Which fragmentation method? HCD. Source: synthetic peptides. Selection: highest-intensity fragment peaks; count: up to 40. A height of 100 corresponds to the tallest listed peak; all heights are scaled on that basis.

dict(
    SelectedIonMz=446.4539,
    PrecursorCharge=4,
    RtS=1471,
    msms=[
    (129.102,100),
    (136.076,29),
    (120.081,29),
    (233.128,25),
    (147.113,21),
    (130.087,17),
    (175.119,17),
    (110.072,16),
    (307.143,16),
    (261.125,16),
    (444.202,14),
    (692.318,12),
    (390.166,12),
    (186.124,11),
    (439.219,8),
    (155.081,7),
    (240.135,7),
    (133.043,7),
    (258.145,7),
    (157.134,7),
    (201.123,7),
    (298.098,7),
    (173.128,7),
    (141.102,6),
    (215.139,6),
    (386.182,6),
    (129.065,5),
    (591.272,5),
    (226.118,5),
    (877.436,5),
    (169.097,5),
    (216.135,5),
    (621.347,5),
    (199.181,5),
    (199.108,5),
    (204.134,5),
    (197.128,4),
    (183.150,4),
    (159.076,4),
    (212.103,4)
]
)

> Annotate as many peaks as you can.
147.113 y1, 307.143 y2, 444.202 y3, 591.272 y4, 692.318 y5, 877.436 y7, 439.219 y7^2, 261.125 b2, 390.166 b3, 129.102 y1-H2O, 130.087 y1-NH3, 233.128 a2, 186.124 internal GK, 298.098 internal HC[Carbamidomethyl], 386.182 internal TFH, 110.072 imm(H), 120.081 imm(F), 133.043 imm(C(cam)), 136.076 imm(Y)

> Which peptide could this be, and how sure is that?
1. PYEC[Carbamidomethyl]NELGKTFHC[Carbamidomethyl]K [99%]

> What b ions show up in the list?
b2 and b3.

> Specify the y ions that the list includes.
y1, y2, y3, y4, y5 and y7.

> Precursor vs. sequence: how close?
The error is 0.0 ppm relative to the theoretical m/z of 446.4539.